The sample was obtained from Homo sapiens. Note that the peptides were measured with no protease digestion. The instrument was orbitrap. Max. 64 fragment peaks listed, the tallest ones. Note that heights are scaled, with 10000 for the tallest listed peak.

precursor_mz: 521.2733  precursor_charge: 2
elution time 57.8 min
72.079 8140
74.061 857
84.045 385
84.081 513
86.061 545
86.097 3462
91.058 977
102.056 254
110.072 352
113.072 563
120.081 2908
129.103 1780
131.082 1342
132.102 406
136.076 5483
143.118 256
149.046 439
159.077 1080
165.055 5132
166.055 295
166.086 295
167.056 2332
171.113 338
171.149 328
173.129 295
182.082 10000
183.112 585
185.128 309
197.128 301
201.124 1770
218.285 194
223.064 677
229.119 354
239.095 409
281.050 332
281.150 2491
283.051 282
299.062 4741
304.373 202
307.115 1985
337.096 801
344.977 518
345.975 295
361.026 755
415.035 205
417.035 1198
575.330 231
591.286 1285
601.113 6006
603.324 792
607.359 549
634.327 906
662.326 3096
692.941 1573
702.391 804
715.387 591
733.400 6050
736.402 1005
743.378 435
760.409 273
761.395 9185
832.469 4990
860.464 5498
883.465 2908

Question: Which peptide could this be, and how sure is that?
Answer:
* GTFERAVVY - 99%

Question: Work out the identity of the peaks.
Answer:
182.082,y1+
281.150,y2+
607.359,y5+
736.402,y6+
883.465,y7+
159.077,b2+
591.286,b5+
662.326,b6+
761.395,b7+
860.464,b8+
743.378,b7-H2O+
131.082,a2+
634.327,a6+
733.400,a7+
832.469,a8+
143.118,int(AV-CO)
171.113,int(AV)
74.061,T immonium
84.045,E-H2O immonium
102.056,E immonium
120.081,F immonium
136.076,Y immonium

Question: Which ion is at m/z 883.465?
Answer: m/z 883.465 is identified as y7+, representing the last 7 residues (FERAVVY), charge 1+.

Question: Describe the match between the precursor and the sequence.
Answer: Theory gives m/z 521.2718; the error is then +2.8 ppm.

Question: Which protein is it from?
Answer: Tetratricopeptide repeat protein 28 (TTC28, Q96AY4), residues 1051 to 1059.